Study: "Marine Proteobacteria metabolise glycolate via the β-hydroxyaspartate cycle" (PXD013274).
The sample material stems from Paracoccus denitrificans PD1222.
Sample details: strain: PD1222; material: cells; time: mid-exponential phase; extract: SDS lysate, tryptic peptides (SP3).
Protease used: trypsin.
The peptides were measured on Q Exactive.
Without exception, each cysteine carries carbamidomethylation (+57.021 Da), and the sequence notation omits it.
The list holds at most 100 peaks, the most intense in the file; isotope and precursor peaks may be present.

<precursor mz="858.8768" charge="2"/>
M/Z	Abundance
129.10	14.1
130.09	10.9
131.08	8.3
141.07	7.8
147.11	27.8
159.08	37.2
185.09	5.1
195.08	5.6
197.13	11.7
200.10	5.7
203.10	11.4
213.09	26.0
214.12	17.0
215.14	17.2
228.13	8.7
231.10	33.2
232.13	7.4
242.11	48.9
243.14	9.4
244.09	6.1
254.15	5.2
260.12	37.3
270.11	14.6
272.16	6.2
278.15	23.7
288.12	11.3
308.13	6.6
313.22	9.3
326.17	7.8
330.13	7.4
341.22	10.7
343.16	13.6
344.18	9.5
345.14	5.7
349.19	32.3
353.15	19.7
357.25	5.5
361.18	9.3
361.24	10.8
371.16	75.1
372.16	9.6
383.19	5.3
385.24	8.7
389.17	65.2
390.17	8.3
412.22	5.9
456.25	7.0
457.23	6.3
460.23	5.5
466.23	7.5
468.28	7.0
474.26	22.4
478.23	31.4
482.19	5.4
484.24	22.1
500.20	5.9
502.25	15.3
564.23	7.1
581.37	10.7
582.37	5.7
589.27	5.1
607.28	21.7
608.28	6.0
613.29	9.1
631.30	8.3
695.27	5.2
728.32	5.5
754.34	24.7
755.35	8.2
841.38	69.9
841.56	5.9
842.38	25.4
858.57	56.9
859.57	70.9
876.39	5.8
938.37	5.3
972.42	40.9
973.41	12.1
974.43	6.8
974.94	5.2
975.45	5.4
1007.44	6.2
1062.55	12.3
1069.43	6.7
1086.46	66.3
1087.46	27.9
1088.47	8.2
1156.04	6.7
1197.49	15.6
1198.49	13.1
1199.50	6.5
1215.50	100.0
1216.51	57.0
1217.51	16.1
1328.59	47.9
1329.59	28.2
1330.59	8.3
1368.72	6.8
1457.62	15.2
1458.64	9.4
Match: TGTEIENMSFEEAMK, probability 0.99
Formula: C71H113N17O28S2; Monoisotopic mass: 1715.7382 Da; Matched intensity: 76%; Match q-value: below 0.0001; Observed mass: 1715.739 Da
Annotation: 1215.50 = y10; 371.16 = b4-H2O; 841.38 = y7; 1086.46 = y9; 389.17 = b4; 1216.51 = y10 isotope; 242.11 = b3-H2O; 1328.59 = y11; 972.42 = y8; 260.12 = b3; 159.08 = b2; 231.10 = int. TE; 349.19 = y3; 478.23 = y4; 1329.59 = y11 isotope; 1087.46 = y9 isotope; 147.11 = y1; 213.09 = int. TE-H2O; 842.38 = y7 isotope; 754.34 = y6; 278.15 = y2; 474.26 = a5; 484.24 = b5-H2O; 607.28 = y5; 215.14 = int. EI-CO; 1217.51 = y10 2nd isotope; 1197.49 = y10-H2O; 502.25 = b5; 1457.62 = y12; 270.11 = int. GTE-H2O; 129.10 = y1-H2O; 1198.49 = y10-H2O isotope; 973.41 = y8 isotope; 203.10 = int. TE-CO; 288.12 = int. GTE; 130.09 = y1-NH3; 372.16 = b4-H2O isotope; 344.18 = int. TEI; 243.14 = int. EI; 1458.64 = y12 isotope; 361.18 = a4; 613.29 = b6-H2O; 131.08 = a2; 631.30 = b6; 1330.59 = y11 2nd isotope; 390.17 = b4 isotope; 1088.47 = y9 2nd isotope; 755.35 = y6 isotope; 326.17 = int. TEI-H2O; 141.07 = b2-H2O; 232.13 = a3; 330.13 = int. EEA; 1069.43 = y9-NH3; 1199.50 = y10-H2O 2nd isotope; 244.09 = int. EN; 608.28 = y5 isotope; 728.32 = b7-NH3; 460.23 = y4-H2O; 589.27 = y5-H2O